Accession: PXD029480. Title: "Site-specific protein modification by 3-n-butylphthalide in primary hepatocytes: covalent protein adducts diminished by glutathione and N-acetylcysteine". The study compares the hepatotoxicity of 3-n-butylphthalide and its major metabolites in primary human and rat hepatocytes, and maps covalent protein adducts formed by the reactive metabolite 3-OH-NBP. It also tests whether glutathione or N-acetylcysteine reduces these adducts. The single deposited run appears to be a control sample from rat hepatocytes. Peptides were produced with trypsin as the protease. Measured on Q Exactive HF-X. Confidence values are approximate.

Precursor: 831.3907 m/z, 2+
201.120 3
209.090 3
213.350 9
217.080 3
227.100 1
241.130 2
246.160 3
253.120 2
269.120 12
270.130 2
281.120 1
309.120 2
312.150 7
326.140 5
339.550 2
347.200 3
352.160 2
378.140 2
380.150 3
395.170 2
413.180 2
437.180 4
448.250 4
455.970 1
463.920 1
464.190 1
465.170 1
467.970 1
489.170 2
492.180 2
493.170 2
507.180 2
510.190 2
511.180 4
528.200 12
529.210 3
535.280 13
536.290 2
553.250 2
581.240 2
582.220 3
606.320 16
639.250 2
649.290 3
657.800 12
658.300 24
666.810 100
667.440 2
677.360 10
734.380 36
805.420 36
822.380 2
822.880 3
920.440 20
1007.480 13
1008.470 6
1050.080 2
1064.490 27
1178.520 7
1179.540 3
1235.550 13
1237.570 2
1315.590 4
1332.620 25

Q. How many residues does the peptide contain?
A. The peptide has 18 residues.

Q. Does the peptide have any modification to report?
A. No reportable modification.

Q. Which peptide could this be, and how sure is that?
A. LSEPGNGSDAGAASTTAR
ID confidence: confident

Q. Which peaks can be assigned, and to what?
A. y2+ +AR at 246.16; y3+ +T at 347.20; y4+ +T at 448.25; y5+ +S at 535.28; y6+ +A at 606.32; y7+ +A at 677.36; y8+ +G at 734.38; y9+ +A at 805.42; y10+ +D at 920.44; y11+ +S at 1007.48; y12+ +G at 1064.49; y13+ +N at 1178.52; y14+ +G at 1235.55; y15+ +P at 1332.62; y15++ at 666.81; b2+ +LS at 201.12; b15+ at 1315.59; y15-H2O++ at 657.80; y15-NH3++ at 658.30; b3-H2O+ at 312.15; precursor-H2O++ at 822.38; precursor-NH3++ at 822.88; int(SE) at 217.08; int(PGNGS) at 413.18

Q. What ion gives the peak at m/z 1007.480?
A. The annotation at m/z 1007.480 is y11+, which stands for the last 11 residues (SDAGAASTTAR), charge 1+.